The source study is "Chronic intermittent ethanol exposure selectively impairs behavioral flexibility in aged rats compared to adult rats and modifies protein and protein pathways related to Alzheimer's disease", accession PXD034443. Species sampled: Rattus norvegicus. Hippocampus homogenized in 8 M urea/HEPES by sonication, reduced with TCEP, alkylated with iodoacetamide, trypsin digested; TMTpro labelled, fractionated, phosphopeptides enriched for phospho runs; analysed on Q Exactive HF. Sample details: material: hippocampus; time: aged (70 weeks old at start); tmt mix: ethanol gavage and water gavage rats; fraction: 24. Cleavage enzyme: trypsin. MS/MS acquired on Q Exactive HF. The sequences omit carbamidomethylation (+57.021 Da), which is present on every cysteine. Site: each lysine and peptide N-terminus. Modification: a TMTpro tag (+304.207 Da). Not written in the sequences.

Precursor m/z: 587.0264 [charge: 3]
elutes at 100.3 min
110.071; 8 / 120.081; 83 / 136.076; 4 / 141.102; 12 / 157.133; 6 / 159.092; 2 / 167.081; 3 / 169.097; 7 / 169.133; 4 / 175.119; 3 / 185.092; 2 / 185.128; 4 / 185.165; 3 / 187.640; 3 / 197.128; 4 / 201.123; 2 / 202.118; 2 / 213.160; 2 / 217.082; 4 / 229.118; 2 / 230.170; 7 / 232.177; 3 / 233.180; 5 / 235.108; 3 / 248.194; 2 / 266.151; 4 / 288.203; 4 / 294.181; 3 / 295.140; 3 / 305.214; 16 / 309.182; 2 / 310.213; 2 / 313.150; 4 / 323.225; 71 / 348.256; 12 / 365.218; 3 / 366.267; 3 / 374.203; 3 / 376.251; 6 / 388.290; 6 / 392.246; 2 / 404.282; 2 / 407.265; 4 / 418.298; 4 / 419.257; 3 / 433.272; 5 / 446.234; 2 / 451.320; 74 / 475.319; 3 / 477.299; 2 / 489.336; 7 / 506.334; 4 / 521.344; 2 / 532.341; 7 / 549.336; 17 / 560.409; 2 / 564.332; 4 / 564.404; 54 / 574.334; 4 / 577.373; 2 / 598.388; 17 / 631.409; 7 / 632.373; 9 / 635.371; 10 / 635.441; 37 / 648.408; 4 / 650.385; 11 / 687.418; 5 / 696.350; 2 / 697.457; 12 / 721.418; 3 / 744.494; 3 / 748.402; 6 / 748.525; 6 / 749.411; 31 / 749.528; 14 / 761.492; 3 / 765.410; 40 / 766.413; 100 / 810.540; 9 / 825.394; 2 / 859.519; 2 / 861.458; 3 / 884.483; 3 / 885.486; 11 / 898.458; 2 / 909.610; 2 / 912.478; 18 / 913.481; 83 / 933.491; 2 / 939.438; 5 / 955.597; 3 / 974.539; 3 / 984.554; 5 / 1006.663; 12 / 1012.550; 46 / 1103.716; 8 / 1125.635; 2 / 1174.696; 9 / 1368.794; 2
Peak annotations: y1 (451.320), y2 (564.404), y3 (635.441), y4 (748.525), b2 (549.336), b3 (650.385), b4 (765.410), b5 (912.478), b3-H2O (632.373), a2 (521.344), a5 (884.483), immonium F (120.081), intact tag (305.214)
Peptide call: PFTDFVLALK
Reliability: 99%
PTMs: only the fixed ones | Theoretical neutral mass: 1758.0577 Da | Error: -0.2 ppm | Share of listed intensity explained: 35% | Cleavages seen: 8 of 9 | From protein: Mitochondrial chaperone BCS1 (Bcs1l, A6JVV4) | Observed mass: 1758.057 Da